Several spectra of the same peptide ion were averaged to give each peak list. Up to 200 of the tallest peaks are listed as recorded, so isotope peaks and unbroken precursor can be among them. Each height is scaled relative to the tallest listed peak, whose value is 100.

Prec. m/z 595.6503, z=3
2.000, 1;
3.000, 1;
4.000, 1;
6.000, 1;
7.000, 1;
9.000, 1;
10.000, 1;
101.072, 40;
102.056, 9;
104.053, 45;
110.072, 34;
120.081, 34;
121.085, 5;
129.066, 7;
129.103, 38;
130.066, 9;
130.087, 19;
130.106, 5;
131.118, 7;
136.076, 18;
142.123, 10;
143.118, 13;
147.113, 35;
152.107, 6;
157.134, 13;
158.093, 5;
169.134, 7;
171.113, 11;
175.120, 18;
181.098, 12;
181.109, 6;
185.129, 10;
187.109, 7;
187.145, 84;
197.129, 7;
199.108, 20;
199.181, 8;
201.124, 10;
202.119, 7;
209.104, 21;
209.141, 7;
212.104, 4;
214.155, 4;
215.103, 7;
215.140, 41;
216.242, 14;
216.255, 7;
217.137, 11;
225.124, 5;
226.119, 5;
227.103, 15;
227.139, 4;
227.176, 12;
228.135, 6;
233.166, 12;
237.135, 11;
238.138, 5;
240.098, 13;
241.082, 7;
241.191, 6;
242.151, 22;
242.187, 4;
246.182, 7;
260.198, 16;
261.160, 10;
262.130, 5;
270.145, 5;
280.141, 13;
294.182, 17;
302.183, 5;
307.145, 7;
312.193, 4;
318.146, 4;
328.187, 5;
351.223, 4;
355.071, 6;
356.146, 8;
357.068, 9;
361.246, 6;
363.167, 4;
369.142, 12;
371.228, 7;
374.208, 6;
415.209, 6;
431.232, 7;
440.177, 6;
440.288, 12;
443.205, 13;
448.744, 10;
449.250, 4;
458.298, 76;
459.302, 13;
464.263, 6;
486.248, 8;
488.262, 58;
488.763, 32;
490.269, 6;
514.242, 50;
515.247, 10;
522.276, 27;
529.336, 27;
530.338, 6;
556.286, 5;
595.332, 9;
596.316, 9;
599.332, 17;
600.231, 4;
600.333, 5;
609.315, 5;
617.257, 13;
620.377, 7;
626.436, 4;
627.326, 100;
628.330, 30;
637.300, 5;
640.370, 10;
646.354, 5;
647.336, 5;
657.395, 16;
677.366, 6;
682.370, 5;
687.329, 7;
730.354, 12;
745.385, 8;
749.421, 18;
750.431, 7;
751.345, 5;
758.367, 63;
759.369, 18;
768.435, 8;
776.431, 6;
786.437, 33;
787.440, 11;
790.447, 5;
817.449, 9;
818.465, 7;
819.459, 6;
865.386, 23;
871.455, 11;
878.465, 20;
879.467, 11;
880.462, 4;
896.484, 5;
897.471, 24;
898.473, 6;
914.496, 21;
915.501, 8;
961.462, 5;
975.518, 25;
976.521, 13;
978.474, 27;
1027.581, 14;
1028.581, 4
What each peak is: 147.113 [y1+ +K], 260.198 [y2+ +L], 361.246 [y3+ +T], 458.298 [y4+ +P], 529.336 [y5+ +A], 657.395 [y6+ +Q], 786.437 [y7+ +E], 914.496 [y8+ +Q], 1027.581 [y9+ +L], 209.104 [b2+ +HA], 280.141 [b3+ +A], 443.205 [b4+ +Y], 514.242 [b5+ +A], 627.326 [b6+ +L], 758.367 [b7+ +M], 871.455 [b8+ +L], 129.103 [y1-H2O+], 130.087 [y1-NH3+], 242.187 [y2-H2O+], 440.288 [y4-H2O+], 640.370 [y6-NH3+], 896.484 [y8-H2O+], 897.471 [y8-NH3+], 448.744 [y8-H2O++], 262.130 [b3-H2O+], 609.315 [b6-H2O+], 181.109 [a2+], 415.209 [a4+], 486.248 [a5+], 599.332 [a6+], 157.134 [int AL-CO], 171.113 [int PT-CO], 181.098 [int PT-H2O], 185.129 [int AL], 187.145 [int TL-CO], 197.129 [int TL-H2O], 199.108 [int PT], 214.155 [int LQ-CO], 215.140 [int TL], 242.151 [int LQ], 270.145 [int APT], 294.182 [int PTL-H2O], 312.193 [int PTL], 101.072 [immonium Q], 102.056 [immonium E], 104.053 [immonium M], 110.072 [immonium H], 136.076 [immonium Y], 130.106 [y1-H2O+ isotope], 449.250 [y8-H2O++ isotope], 459.302 [y4+ isotope], 515.247 [b5+ isotope], 530.338 [y5+ isotope], 600.333 [a6+ isotope], 628.330 [b6+ isotope], 759.369 [b7+ isotope], 787.440 [y7+ isotope], 898.473 [y8-NH3+ isotope], 915.501 [y8+ isotope], 1028.581 [y9+ isotope]
Match: HAAYALMLQEQAPTLK
How sure: 0.99
Other possibilities: -
Modifications: none
Order not shown by the fragments: H1-A2

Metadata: Sampled organism(s): Escherichia coli. Which fragmentation method? HCD.